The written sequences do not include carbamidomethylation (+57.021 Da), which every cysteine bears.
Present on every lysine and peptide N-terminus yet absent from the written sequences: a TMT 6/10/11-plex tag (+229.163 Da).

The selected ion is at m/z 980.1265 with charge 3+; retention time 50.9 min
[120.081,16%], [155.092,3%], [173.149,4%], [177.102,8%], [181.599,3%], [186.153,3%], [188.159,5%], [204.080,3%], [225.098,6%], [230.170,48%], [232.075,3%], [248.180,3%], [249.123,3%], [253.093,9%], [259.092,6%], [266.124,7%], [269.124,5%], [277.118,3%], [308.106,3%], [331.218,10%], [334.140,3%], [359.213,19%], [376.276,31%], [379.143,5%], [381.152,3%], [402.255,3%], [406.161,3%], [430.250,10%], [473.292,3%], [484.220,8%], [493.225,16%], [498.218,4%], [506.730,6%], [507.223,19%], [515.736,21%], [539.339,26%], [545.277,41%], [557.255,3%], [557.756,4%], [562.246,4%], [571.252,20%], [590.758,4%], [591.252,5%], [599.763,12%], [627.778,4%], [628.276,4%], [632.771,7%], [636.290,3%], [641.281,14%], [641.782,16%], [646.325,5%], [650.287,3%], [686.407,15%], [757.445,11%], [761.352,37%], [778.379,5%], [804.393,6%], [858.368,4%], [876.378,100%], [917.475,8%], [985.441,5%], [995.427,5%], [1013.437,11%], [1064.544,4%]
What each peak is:
y1: 376.276
y2: 539.339
y3: 686.407
y4: 757.445
y5: 917.475
y6: 1064.544
b1: 359.213
b2: 430.250
b3: 545.277
b4: 646.325
b5: 761.352
b6: 876.378
b7: 1013.437
b7 2+: 507.223
b8 2+: 571.252
b9 2+: 599.763
b10 2+: 650.287
b6-H2O: 858.368
b7-H2O: 995.427
b7-H2O 2+: 498.218
b8-H2O 2+: 562.246
b9-H2O 2+: 590.758
b9-NH3 2+: 591.252
b10-H2O 2+: 641.281
a1: 331.218
a2: 402.255
a7: 985.441
int CA-CO: 204.080
int DH-CO: 225.098
int CA: 232.075
int FE-CO: 249.123
int DH: 253.093
int EE: 259.092
int HQ: 266.124
int FE: 277.118
int FC: 308.106
int GFE: 334.140
int FCA: 379.143
int DHQ: 381.152
int FEE: 406.161
immonium F: 120.081
cleaved tag: 230.170
b10-H2O 2+ M+1: 641.782
What it could be:
1) EADTDDHQGTLGFEEFCAFYK (confidence 0.99)
Modifications: only the fixed ones; Molecular formula: C125[13C]8H190N28[15N]2O43S; Calculated mass: 2937.3533 Da; Share of listed intensity explained: 82%; Backbone bonds with an ion: 16 of 20

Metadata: Material from Rattus norvegicus was analysed. Experimental condition: material: whole brain. Peptides were generated by digestion with trypsin. Spectra were recorded on Orbitrap Fusion using HCD fragmentation.